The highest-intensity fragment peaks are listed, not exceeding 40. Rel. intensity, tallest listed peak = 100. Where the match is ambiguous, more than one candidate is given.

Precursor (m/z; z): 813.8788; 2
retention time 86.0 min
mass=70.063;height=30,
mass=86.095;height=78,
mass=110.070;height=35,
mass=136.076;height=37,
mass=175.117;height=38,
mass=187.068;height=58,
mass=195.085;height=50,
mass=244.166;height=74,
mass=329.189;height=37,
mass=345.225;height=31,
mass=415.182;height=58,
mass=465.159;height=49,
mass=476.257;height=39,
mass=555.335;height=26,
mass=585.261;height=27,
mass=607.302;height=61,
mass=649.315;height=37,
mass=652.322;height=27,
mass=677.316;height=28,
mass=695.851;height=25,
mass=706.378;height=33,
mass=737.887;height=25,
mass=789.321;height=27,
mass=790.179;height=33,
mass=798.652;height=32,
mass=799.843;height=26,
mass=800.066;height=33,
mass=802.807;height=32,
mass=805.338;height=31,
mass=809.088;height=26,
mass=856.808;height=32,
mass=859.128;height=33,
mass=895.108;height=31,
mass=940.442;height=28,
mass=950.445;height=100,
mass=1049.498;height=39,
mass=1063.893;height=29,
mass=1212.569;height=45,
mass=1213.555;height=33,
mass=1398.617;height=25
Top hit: IN(+0.98)GEYVDEVMMAVR - 98%
Modified residues: deamidation on N2 | Formula: C69H111N17O24S2 | Calculated monoisotopic mass: 1625.7429 Da | Intensity explained: 45% | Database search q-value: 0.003 | Source protein: Acetyl transferase (hat-1, I3R862) | Taxon: Haloferax mediterranei | Observed mass: 1625.743 Da
Peak assignments: imm L/I 86.095 | imm Y 136.076 | y(1) 175.117 | y(3) 345.225 | b(4) 415.182 | int. N(+0.98)GEY 465.159 | y(4) 476.257 | y(5) 607.302 | a(6) 649.315 | b(6) 677.316 | y(6) 706.378 | y(8) 950.445 | y(9) 1049.498 | y(10) 1212.569 | y(12) 1398.617

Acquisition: The sample was obtained from Haloferax mediterranei ATCC 33500. Protease used: trypsin. The data were collected using CID fragmentation.